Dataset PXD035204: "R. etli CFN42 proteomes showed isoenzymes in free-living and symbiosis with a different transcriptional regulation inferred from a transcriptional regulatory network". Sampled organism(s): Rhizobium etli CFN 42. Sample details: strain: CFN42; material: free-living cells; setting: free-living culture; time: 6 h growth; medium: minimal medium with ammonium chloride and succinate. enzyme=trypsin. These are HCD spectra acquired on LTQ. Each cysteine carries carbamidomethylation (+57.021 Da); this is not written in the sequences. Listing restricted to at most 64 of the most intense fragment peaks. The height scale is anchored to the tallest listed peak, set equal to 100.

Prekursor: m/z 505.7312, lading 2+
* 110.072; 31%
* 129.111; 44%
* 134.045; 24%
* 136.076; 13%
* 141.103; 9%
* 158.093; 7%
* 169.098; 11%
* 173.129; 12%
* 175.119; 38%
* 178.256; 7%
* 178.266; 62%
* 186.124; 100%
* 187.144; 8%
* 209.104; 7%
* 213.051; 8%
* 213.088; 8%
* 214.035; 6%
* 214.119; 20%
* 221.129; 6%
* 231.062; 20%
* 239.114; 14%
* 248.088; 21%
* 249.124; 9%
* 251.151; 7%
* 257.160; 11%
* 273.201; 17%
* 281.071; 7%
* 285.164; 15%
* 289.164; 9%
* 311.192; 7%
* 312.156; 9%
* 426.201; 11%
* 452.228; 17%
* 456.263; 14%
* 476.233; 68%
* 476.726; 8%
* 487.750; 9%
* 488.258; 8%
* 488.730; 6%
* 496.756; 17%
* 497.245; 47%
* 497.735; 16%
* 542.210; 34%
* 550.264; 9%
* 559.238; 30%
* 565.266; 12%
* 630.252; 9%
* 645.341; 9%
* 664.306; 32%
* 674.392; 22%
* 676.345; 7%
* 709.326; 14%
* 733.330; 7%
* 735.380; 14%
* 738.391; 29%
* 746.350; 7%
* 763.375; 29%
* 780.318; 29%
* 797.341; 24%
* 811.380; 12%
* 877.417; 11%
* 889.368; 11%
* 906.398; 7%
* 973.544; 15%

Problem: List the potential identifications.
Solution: NVTHPDVND, probability 95%

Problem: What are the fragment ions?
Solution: 110.072 [imm H], 134.045 [y1], 186.124 [a2], 214.119 [b2], 231.062 [y2-17], 248.088 [y2], 312.156 [PDV internal], 426.201 [PDVN internal], 452.228 [b4], 542.210 [y5-17], 559.238 [y5], 664.306 [b6], 735.380 [a7], 746.350 [b7-17], 763.375 [b7], 780.318 [y7-17], 797.341 [y7], 877.417 [b8]

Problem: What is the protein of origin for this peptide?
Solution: Hypothetical conserved protein (RHE_CH01545, Q2K9Y8), residues 731 to 739.

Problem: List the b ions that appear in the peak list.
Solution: b2, b4, b6, b7 and b8.

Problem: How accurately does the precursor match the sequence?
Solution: That is an error of +1.3 ppm, since the calculated m/z is 505.7305.